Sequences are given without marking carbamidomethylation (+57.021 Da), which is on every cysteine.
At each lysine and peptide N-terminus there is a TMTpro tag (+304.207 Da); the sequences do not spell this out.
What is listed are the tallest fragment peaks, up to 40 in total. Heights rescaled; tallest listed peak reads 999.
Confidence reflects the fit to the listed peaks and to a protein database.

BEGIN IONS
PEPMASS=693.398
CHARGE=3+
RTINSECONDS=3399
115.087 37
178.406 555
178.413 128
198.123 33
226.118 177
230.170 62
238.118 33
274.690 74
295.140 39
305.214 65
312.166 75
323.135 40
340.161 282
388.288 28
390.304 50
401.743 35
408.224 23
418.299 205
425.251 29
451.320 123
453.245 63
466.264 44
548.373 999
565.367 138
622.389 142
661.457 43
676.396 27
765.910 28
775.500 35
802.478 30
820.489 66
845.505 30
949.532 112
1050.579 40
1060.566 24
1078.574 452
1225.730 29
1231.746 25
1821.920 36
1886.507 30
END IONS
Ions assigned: 451.32 y1 +K; 548.37 y2 +P; 274.69 y2++; 661.46 y3 +I; 775.50 y4 +N; 418.30 b1 +I; 565.37 b2 +F; 622.39 b3 +G; 820.49 b5 +PT; 949.53 b6 +E; 1078.57 b7 +E; 802.48 b5-H2O; 1060.57 b7-H2O; 390.30 a1; 1050.58 a7; 198.12 internal-PQ-CO; 226.12 internal-PQ; 340.16 internal-PQN; 453.25 internal-PQNI; 305.21 intact tag
Proposed peptide: IFGPTEEPQNIPK
ID confidence: 99%
Mods: only the fixed ones | Elemental formula: C83[13C]14H154N18[15N]4O27 | Theoretical neutral mass: 2077.1705 Da | Backbone bonds with an ion: 10 of 12 | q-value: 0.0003 | Source protein: Jupiter microtubule associated homolog 2 (JPT2, Q9H910) | Position in protein: 47-59 | Measured neutral mass: 2077.172 Da | Specificity: one end was not made by the enzyme

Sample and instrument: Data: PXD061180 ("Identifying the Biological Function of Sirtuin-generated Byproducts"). The sample material stems from Homo sapiens. Recorded for this sample: strain: HCT116; material: cell lysate; extract: soluble fraction after 48-58 °C heat gradient; multiplexed treatments: water control, O-acetyl-ADP-ribose, ADP-ribose, nicotinamide, NAD, AMP (1 mM each). Digestion enzyme: trypsin. The spectra come from Orbitrap Fusion Lumos, and fragmentation was by HCD.